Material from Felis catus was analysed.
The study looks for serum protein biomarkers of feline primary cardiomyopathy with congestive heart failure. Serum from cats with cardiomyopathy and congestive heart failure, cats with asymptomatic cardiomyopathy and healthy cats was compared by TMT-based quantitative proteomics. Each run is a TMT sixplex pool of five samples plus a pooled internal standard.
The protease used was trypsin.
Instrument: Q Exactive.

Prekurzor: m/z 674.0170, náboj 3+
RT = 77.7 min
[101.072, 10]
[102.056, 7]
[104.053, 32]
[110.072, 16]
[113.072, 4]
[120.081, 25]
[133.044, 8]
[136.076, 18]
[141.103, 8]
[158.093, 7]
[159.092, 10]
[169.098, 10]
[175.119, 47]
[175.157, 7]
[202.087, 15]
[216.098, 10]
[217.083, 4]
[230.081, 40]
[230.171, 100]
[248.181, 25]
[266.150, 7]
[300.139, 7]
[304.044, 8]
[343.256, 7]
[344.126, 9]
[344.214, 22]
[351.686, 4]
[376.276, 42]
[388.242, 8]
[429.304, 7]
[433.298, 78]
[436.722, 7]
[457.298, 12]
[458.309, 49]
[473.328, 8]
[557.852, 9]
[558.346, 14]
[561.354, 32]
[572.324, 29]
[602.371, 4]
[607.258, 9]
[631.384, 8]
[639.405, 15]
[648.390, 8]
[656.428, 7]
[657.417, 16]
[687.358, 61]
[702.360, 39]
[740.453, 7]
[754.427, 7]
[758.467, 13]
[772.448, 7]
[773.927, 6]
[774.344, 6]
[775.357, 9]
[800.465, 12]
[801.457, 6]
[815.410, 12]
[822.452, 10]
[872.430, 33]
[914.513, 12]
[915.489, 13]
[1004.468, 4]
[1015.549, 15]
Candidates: {"[+229.1629]-IQSVTMSENVPAMVER": 0.99}
Modifications: a TMT 6/10/11-plex tag on the N-terminus; Monoisotopic mass: 2019.0332 Da; Backbone bonds with an ion: 7 of 15; Protein match: Pregnancy zone protein-like (PZP, A0ABI7YCX2); Organism: Felis catus; Precursor neutral mass: 2019.029 Da; Order not shown by the fragments: Q2-S3, M6-E8, N9-V10, P11-E15
Peak assignments:
mz,ion
175.119,y1
702.360,y6
351.686,y6++
915.489,y8
343.256,b1
558.346,b3
657.417,b4
758.467,b5
158.093,y1-NH3
639.405,b4-H2O
740.453,b5-H2O
300.139,internal PAM
101.072,immonium Q
102.056,immonium E
104.053,immonium M
230.171,tag ion